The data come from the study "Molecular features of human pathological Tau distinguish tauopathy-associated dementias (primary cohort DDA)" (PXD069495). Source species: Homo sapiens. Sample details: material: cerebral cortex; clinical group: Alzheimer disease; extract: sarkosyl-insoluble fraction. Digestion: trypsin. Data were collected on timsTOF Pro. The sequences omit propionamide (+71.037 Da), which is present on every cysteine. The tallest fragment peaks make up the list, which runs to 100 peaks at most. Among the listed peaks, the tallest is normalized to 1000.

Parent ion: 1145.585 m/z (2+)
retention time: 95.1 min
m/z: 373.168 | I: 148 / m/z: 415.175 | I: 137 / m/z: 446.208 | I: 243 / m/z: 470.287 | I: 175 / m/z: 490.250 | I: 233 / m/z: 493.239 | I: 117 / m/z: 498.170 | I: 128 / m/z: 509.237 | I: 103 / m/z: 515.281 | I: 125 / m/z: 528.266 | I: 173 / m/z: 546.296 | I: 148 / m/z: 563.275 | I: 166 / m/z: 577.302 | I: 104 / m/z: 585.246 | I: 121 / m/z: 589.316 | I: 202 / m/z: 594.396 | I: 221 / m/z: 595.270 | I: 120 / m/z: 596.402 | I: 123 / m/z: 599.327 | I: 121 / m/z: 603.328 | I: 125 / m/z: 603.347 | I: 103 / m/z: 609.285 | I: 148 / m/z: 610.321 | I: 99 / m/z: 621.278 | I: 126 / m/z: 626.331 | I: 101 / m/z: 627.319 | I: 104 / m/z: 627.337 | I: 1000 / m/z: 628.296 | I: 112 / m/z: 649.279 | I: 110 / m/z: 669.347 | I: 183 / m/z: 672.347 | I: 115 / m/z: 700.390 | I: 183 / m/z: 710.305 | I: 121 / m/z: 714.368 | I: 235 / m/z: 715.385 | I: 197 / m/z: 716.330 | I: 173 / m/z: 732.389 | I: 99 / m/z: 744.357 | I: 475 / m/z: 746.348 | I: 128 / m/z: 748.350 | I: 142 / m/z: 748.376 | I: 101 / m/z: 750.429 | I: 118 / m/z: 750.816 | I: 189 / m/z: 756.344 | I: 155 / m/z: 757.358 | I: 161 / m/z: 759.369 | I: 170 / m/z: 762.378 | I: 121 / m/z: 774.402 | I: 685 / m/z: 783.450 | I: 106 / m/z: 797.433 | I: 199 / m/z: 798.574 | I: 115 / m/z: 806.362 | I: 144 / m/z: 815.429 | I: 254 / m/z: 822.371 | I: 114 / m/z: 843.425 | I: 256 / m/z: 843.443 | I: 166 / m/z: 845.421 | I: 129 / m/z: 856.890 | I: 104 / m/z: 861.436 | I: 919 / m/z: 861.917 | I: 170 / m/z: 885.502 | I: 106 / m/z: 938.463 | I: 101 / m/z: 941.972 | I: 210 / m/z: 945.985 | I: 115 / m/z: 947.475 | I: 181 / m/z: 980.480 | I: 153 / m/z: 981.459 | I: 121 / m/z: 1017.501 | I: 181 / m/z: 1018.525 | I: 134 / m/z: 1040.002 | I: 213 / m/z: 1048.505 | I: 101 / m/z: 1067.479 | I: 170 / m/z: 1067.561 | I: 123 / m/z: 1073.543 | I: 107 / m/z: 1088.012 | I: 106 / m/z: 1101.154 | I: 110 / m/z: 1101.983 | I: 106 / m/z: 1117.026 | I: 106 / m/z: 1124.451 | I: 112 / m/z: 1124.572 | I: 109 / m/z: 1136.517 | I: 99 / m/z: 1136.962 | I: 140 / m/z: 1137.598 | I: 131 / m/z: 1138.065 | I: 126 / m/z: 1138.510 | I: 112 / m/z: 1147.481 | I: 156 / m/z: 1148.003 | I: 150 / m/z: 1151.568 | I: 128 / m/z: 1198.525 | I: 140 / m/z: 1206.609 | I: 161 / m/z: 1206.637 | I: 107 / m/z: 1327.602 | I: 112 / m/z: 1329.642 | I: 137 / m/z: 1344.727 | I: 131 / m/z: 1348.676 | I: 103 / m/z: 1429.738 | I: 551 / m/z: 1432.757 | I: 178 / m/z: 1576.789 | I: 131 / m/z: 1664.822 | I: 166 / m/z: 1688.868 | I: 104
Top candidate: VLGEEVSFPLTGCLGQVVEDK - 0.90
Mods: only the fixed ones
Elemental formula: C101H164N24O34S
Monoisotopic mass: 2289.1562 Da
Bonds covered: 7 of 20
Source protein: cGMP-dependent 3',5'-cyclic phosphodiesterase (PDE2A, O00408)
Location: 283-303
Species: Homo sapiens
Observed mass: 2289.155 Da
Order not shown by the fragments: V1-E5, P9-L14, G15-Q16, V18-K21
Fragment matches: 373.17: y(3)-H2O, 446.21: internal LTGC, 490.25: y(4), 528.27: b(5), 589.32: y(5), 627.34: b(6), 714.37: b(7), 774.40: y(7), 843.43: b(8)-H2O, 861.44: b(8), 1429.74: y(13), 1576.79: y(14)